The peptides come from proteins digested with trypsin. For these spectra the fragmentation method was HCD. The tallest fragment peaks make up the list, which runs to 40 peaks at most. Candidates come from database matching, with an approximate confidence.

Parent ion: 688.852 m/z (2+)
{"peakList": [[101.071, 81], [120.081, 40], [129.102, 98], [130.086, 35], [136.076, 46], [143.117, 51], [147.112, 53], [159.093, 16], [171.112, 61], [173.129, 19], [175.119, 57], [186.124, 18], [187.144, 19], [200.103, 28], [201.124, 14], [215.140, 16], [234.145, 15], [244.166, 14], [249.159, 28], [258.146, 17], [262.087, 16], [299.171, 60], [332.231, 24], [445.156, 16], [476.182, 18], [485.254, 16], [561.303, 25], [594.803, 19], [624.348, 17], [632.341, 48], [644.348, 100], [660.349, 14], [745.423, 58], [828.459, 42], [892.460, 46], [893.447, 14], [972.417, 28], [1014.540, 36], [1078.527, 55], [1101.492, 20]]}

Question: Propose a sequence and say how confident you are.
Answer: VAQWM[Oxidation]LANDGKK (99%)

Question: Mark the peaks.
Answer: 101.071 -> Q immonium; 129.102 -> y1-H2O; 130.086 -> y1-NH3; 143.117 -> a2; 147.112 -> y1; 159.093 -> W immonium; 171.112 -> b2; 186.124 -> int. GK; 200.103 -> int. AQ; 299.171 -> b3; 332.231 -> y3; 485.254 -> b4; 561.303 -> y5; 594.803 -> y10-H2O^2+; 632.341 -> y6; 745.423 -> y7; 828.459 -> y8-CH4SO; 892.460 -> y8; 1014.540 -> y9-CH4SO; 1078.527 -> y9

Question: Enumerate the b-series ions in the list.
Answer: b2, b3 and b4.

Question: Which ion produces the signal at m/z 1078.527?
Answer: m/z 1078.527, ion y9, the last 9 residues (WMLANDGKK), charge 1+.